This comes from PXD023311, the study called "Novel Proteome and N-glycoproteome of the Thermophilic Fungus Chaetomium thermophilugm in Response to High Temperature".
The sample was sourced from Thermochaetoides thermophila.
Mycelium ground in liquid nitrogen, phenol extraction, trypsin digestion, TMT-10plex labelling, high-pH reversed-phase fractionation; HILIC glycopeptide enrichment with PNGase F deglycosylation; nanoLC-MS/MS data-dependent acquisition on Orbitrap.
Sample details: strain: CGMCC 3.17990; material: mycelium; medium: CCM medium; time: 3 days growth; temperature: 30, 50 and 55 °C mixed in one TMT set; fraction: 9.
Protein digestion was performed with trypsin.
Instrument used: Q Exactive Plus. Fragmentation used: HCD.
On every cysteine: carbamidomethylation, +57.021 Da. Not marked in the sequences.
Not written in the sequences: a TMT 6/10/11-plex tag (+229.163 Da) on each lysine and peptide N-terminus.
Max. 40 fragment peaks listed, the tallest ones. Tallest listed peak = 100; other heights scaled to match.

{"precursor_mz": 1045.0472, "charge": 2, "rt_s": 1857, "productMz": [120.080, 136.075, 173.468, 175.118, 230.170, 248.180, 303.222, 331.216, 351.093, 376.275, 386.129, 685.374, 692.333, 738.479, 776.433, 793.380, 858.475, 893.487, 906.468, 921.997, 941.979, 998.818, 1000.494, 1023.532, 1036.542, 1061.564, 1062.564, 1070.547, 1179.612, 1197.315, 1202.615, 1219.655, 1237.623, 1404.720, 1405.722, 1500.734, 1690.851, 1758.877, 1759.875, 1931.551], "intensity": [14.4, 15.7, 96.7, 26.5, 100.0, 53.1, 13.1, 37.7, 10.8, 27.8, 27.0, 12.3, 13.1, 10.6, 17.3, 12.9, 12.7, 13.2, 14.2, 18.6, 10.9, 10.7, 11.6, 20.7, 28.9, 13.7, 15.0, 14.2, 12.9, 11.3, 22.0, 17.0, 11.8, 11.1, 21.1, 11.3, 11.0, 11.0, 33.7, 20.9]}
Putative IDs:
- TPQEWQAILTPEQYR [99%]
Mods: only the fixed ones | Chemical formula: C92[13C]4H146N23[15N]O28 | Calculated monoisotopic mass: 2088.0843 Da | Intensity explained: 32% | Bonds covered: 7 of 14 | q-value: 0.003 | Neutral mass: 2088.080 Da | Order not fixed by the main ion series: P2-E4, W5-A7, P11-Y14
Matched peaks: immonium Y (136.075), y1 (175.118), whole tag (230.170), a1 (303.222), b1 (331.216), b4 (685.374), y5 (692.333), y6 (793.380), y7 (906.468), b7 (1070.547), y11 (1404.720), y14 (1758.877)